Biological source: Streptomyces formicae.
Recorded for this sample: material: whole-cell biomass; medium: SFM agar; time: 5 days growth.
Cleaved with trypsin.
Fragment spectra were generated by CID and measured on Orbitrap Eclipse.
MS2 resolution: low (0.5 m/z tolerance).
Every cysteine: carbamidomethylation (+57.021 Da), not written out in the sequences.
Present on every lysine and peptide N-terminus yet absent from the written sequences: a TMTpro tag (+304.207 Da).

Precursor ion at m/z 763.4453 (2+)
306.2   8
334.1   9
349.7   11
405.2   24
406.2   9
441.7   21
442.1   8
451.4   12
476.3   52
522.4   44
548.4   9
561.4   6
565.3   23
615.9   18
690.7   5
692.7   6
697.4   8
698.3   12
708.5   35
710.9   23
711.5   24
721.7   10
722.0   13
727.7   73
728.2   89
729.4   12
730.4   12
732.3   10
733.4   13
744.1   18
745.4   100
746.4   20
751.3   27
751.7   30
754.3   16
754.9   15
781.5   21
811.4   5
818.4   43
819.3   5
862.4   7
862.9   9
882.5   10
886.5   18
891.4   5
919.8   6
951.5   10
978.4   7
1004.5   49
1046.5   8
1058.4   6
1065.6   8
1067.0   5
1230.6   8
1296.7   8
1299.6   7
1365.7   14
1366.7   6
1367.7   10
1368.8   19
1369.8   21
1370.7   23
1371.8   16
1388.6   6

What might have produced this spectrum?
#1 RIEDADAK	0.95

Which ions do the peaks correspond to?
y1 = 451.4; y2 = 522.4; y4 = 708.5; precursor-H2O++ = 754.3; b4 = 818.4; b4 iso1 = 819.3; b6 = 1004.5; b7-NH3 = 1058.4; y7 = 1065.6

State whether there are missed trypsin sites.
1 (after R1).

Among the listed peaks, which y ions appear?
y1, y2, y4 and y7.

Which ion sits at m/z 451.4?
That's y1 at m/z 451.4, in other words the last residue (K), charge 1+.

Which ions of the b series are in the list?
b4 and b6.